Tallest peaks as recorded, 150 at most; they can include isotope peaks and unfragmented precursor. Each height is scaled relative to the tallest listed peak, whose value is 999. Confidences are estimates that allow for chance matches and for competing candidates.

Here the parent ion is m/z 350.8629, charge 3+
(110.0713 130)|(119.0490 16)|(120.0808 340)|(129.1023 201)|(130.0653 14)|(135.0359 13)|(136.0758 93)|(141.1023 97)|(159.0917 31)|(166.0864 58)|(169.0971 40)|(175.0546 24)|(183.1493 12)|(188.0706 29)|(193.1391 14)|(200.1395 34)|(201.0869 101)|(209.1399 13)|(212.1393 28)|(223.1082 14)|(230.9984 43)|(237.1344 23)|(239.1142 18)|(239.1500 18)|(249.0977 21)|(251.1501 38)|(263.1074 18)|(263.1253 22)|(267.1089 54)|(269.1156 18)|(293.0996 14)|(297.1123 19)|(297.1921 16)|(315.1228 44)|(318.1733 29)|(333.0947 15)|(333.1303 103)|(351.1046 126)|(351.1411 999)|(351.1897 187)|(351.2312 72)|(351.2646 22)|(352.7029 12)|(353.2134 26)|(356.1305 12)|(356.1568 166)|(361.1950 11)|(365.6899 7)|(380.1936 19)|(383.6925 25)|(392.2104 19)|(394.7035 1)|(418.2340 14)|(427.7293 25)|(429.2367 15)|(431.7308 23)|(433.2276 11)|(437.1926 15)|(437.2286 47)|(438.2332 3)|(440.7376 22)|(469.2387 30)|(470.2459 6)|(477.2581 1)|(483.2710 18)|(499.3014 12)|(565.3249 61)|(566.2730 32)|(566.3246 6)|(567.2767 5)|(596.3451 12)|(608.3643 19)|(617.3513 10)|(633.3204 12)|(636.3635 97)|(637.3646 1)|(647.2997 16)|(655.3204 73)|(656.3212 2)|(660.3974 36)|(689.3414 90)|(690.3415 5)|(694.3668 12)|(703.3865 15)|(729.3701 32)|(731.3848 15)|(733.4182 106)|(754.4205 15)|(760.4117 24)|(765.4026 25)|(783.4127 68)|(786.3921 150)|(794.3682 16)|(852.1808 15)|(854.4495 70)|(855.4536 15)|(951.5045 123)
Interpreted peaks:
y3 +HEA	356.1568
y4 +I	469.2387
y5 +W	655.3204
y6 +K	783.4127
y6++	392.2104
y7 +A	854.4495
y7++	427.7293
y8 +P	951.5045
y2-H2O	201.0869
y6-H2O	765.4026
y6-NH3++	383.6925
internal PAK	297.1921
internal IHE	380.1936
internal WIH	437.2286
internal PAKW	483.2710
internal AKWI	499.3014
internal KWIH	565.3249
internal WIHE	566.2730
internal PAKWIH	733.4182
imm(H)	110.0713
imm(W)	159.0917
internal WIH M+1	438.2332
y4 M+1	470.2459
internal KWIH M+1	566.3246
internal WIHE M+1	567.2767
y5 M+1	656.3212
y7 M+1	855.4536
Ranking:
1. VPAKWIHEA	0.99
Calculated monoisotopic mass: 1049.5658 Da
Error: +1.0 ppm
Cleavages seen: 6 of 8
Protein: Nuclear pore complex protein Nup98-Nup96 (NUP98, P52948)
Taxon: Homo sapiens
Precursor neutral mass: 1049.567 Da

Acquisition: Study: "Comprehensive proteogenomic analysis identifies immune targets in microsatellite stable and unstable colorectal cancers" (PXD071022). The sample was obtained from Homo sapiens. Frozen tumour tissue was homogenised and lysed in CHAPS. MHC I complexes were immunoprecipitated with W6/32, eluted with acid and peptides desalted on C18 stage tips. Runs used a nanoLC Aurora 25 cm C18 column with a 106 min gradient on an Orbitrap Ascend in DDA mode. The sample: material: primary tumor tissue (colon); clinical group: colorectal adenocarcinoma; extract: HLA class I peptides (W6/32 immunoprecipitation). Was there a digestion step? No, the peptides were measured without protease treatment. The peptides were measured on Orbitrap Ascend.